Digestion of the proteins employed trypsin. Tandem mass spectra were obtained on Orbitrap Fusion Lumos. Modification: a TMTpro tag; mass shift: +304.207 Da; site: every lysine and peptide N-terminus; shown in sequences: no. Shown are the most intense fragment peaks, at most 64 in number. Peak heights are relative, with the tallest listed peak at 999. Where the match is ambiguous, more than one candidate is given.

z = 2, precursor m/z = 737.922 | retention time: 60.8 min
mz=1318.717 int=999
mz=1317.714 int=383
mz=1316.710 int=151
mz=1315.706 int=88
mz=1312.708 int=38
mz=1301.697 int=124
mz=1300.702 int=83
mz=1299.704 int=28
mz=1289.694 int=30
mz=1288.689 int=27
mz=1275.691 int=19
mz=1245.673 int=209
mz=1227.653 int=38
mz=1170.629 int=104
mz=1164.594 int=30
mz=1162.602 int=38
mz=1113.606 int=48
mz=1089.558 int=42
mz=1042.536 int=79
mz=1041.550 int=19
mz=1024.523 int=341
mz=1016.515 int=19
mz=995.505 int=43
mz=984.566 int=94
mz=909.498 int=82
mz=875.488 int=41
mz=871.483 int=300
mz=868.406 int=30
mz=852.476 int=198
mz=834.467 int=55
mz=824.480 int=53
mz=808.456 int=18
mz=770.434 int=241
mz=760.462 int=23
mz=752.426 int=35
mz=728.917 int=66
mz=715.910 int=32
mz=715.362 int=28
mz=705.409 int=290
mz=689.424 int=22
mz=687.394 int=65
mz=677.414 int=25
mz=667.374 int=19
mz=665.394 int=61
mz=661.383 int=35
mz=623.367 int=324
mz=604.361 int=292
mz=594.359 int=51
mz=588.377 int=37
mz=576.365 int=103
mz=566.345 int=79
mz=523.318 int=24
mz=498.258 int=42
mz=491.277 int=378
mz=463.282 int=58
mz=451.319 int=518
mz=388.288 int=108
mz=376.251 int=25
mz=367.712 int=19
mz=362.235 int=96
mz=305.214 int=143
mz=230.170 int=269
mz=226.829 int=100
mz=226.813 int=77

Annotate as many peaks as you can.
451.319: y1; 566.345: y2; 623.367: y3; 770.434: y4; 871.483: y5; 984.566: y6; 1113.606: y7; 362.235: b1; 491.277: b2; 604.361: b3; 705.409: b4; 852.476: b5; 909.498: b6; 1024.523: b7; 752.426: y4-H2O; 687.394: b4-H2O; 834.467: b5-H2O; 463.282: a2; 576.365: a3; 677.414: a4; 824.480: a5; 728.917: precursor-H2O²⁺; 305.214: tag ion

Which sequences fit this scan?
GEITFGDK
Match confidence: secure, 99%

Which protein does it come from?
Serine protease, subtilase family (Bd2269, Q6MKV8), residues 404 to 411.

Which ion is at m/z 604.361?
The m/z 604.361 peak is b3, meaning the first 3 residues (GEI), charge 1+.